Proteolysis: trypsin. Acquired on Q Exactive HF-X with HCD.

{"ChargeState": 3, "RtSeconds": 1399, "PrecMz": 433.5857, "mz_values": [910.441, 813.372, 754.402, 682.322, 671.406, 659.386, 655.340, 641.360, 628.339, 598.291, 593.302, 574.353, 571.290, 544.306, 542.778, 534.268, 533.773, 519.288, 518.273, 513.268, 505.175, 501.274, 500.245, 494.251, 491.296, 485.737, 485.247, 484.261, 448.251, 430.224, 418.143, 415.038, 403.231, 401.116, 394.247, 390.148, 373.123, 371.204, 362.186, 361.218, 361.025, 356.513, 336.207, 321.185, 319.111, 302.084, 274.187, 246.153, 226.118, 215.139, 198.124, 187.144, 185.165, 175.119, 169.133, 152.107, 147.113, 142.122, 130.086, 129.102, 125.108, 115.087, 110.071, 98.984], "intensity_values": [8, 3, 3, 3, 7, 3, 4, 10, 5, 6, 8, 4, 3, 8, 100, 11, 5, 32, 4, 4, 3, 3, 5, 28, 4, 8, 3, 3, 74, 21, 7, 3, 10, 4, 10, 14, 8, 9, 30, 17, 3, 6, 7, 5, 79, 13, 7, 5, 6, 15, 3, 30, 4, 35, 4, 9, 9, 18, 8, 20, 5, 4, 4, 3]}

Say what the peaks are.
147.113 y1 +K
574.353 y6
671.406 y7 +P
336.207 y7^2
371.204 b3 +RVD
500.245 b4 +E
628.339 b5 +K
448.251 b8^2 +PGL
129.102 y1-H2O
130.086 y1-NH3

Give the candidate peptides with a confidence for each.
1. RVDEKPGLGTVK, 0.99

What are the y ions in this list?
y1, y6 and y7.

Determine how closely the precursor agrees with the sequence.
Calculated m/z 433.5857 implies an error of -0.1 ppm.

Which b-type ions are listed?
b3, b4, b5 and b8.